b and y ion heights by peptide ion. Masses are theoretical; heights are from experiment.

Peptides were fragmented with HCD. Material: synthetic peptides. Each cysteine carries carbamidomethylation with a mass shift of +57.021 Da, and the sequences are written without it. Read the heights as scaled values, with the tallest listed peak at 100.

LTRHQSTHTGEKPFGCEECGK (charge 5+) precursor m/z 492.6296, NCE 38
147.113	36	y1
186.124	21	b3^2
204.134	65	y2
215.139	7	b2
254.653	11	b4^2
318.682	12	b5^2
321.170	7	b8^3
362.198	13	b6^2
364.165	100	y3
371.240	29	b3
391.644	5	y6^2
412.722	5	b7^2
416.874	5	b11^3
481.252	16	b8^2
491.923	6	b13^3
493.208	43	y4
508.299	29	b4
531.776	6	b9^2
542.215	7	y9^2
559.953	5	b15^3
560.286	14	b10^2
606.263	14	y10^2
622.250	40	y5
624.808	35	b11^2
636.358	8	b5
688.855	9	b12^2
699.295	9	y12^2
723.390	8	b6
749.819	12	y13^2
782.281	17	y6
824.437	14	b7
839.302	44	y7
986.371	20	y8
1083.423	40	y9

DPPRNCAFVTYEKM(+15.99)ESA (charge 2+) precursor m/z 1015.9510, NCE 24
453.165	2	y4
581.260	2	y5
710.303	1	y6
789.872	1	b13^2
863.390	1	b14^2
873.366	1	y7
909.911	2	y15^2
927.911	3	b15^2
958.420	100	b8
958.438	100	y16^2
974.414	2	y8
1057.488	2	b9
1073.482	1	y9
1158.536	1	b10
1450.642	1	b12

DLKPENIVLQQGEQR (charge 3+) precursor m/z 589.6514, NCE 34
175.119	13	y1
229.118	4	b2
303.178	31	y2
309.154	1	y5^2
349.179	6	b6^2
357.213	4	b3
373.183	3	y6^2
405.721	3	b7^2
429.725	1	y7^2
432.220	5	y3
489.242	53	y4
617.300	60	y5
697.352	60	b6
745.359	69	y6
810.436	61	b7
858.443	100	y7
909.504	22	b8
957.511	18	y8
1022.588	4	b9